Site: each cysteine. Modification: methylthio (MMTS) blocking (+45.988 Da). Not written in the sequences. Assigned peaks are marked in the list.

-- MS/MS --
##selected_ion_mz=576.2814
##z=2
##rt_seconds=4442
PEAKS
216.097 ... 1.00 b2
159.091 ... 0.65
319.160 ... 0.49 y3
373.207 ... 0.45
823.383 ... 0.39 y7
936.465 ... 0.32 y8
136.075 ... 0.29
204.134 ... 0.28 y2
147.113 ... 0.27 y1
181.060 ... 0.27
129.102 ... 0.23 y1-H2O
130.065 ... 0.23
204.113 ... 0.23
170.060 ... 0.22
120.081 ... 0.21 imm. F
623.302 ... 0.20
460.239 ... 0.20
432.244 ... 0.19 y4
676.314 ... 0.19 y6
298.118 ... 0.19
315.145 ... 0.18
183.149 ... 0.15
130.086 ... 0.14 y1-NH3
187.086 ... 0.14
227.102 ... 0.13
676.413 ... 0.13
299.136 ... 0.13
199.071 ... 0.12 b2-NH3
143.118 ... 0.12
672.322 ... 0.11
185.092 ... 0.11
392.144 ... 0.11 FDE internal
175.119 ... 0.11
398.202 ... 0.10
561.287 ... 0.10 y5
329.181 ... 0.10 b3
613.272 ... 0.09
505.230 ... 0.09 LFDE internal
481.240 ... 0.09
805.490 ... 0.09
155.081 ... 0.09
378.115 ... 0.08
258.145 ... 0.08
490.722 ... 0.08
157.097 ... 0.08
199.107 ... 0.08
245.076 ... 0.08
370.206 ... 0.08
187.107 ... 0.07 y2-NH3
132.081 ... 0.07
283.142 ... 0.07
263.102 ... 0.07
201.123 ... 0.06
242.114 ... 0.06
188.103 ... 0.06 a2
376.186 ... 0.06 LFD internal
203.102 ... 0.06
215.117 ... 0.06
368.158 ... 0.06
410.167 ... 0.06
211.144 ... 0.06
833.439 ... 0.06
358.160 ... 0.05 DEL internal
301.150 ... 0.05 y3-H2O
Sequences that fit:
1. SQLFDELN(+0.98)GK (prob. 0.99)
Mods: deamidation on N8; Elemental formula: C50H78N12O19; Explained intensity: 43%

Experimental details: The sample is from Marchantia polymorpha. Digestion enzyme: trypsin. Acquisition details: instrument Orbitrap Exploris 480, fragmentation HCD.